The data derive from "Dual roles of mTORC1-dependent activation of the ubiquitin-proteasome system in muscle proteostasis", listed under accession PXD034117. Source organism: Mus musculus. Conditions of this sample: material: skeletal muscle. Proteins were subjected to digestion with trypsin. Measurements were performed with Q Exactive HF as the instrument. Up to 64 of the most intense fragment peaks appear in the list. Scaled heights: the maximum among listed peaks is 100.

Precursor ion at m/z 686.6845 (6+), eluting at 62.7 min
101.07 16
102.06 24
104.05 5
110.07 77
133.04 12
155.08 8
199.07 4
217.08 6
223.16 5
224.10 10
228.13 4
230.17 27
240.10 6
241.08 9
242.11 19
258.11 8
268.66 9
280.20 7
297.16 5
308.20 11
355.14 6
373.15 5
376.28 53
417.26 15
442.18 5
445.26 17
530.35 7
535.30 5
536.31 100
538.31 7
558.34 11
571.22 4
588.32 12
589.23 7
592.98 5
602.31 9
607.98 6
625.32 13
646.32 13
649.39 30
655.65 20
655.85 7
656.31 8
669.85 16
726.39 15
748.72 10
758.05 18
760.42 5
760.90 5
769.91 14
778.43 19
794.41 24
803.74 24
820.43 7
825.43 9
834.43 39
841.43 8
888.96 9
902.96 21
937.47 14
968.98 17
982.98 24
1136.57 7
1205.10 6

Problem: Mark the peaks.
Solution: 376.28: y(1) +K[TMT6plex], 536.31: y(2) +C[Carbamidomethyl], 268.66: y(2)^2, 649.39: y(3) +L, 778.43: y(4) +E, 588.32: b(6)^2, 669.85: b(7)^2 +Y, 726.39: b(8)^2 +L, 769.91: b(9)^2 +S, 834.43: b(10)^2 +E, 902.96: b(11)^2 +H, 602.31: b(11)^3, 982.98: b(12)^2 +C[Carbamidomethyl], 655.65: b(12)^3, 1136.57: b(15)^2 +PPL, 758.05: b(15)^3, 1205.10: b(16)^2 +H, 803.74: b(16)^3, 841.43: b(17)^3 +I, 760.42: y(4)-H2O, 760.90: b(9)-H2O^2, 825.43: b(10)-H2O^2, 155.08: int PG, 199.07: int SE-H2O, 217.08: int SE, 224.10: int PGS-H2O, 228.13: int VQ, 240.10: int QE-H2O, 242.11: int PGS, 258.11: int QE, 308.20: int PPL, 355.14: int C[Carbamidomethyl]PP, 373.15: int PGSM, 445.26: int PPLH, 558.34: int PPLHI, 589.23: int PGSMSE, 101.07: Imm-Q, 102.06: Imm-E, 104.05: Imm-M, 110.07: Imm-H, 133.04: Imm-C(cam), 230.17: intact tag

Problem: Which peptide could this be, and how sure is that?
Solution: [TMT6plex]-ESEK[TMT6plex]ENYLSEHC[Carbamidomethyl]PPLHIPGSMSEVQELC[Carbamidomethyl]K[TMT6plex]
Match confidence: high

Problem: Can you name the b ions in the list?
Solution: b6, b7, b8, b9, b10, b11, b12, b15, b16 and b17.

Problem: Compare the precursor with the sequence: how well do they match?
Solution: +5.2 ppm, based on a calculated m/z of 686.6809.

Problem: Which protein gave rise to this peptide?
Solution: Troponin I, fast skeletal muscle (Tnni2, P13412), residues 38 to 66.